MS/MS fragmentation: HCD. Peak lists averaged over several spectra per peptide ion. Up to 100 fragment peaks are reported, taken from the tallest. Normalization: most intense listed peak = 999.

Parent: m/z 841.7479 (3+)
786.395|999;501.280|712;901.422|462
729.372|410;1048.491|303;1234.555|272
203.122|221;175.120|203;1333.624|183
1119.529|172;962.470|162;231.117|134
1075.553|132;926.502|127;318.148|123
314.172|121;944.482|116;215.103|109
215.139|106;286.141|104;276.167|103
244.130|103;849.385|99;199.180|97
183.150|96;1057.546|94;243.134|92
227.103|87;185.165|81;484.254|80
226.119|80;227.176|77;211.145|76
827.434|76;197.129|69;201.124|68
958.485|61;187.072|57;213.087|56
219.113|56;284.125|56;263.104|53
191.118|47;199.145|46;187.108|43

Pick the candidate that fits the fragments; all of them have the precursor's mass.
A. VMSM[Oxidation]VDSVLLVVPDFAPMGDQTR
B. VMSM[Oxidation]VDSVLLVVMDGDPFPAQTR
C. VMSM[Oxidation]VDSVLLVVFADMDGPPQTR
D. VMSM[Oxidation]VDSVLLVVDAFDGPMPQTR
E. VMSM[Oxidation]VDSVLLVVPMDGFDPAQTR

Answer: D

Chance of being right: 98%
Labelled peaks:
786.395 y7+
501.280 y4+
901.422 y8+
729.372 y6+
1048.491 y9+
1234.555 y11+
203.122 a2+
175.120 y1+
1333.624 y12+
1119.529 y10+
231.117 b2+
318.148 b3+
314.172 int. VVD
215.103 int. VD
286.141 int. VDA
276.167 y2+
199.180 int. LL-CO
484.254 y4-NH3+
226.119 int. PQ
227.176 int. LL
187.072 int. DA
219.113 int. AF
263.104 int. FD
191.118 int. AF-CO
199.145 int. VV
187.108 int. SV